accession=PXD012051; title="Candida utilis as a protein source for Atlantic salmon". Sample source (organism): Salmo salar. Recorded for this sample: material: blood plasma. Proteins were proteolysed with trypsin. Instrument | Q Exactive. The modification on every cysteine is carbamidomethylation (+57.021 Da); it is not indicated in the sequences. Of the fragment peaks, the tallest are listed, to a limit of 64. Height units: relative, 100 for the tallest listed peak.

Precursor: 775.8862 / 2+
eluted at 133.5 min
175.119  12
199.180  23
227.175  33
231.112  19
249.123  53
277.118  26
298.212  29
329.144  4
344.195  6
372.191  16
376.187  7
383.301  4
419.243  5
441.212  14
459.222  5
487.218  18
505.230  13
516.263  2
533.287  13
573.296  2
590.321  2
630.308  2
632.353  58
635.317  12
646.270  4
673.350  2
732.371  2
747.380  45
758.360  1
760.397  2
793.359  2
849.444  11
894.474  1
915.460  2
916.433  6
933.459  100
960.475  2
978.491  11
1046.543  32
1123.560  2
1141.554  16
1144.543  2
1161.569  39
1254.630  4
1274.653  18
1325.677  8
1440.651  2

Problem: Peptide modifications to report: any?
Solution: Negative.

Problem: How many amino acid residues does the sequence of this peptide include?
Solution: The peptide is 12 residues long.

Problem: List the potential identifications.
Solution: EFLDIWDVNMLR [99%]

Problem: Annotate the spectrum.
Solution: 175.119 (y1+) | 419.243 (y3+) | 533.287 (y4+) | 632.353 (y5+) | 747.380 (y6+) | 933.459 (y7+) | 1046.543 (y8+) | 1161.569 (y9+) | 1274.653 (y10+) | 277.118 (b2+) | 505.230 (b4+) | 516.263 (y4-NH3+) | 916.433 (y7-NH3+) | 1144.543 (y9-NH3+) | 372.191 (b3-H2O+) | 487.218 (b4-H2O+) | 249.123 (a2+) | 329.144 (internal DVN) | 376.187 (internal FLD)

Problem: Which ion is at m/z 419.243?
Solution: Ion y3+ is the peak at m/z 419.243: the last 3 residues (MLR), charge 1+.

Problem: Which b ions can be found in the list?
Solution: b2 and b4.

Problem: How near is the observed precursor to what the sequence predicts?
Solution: Calculation gives m/z 775.8872, hence an error of -1.3 ppm.

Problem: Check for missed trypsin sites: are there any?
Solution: Count: 0.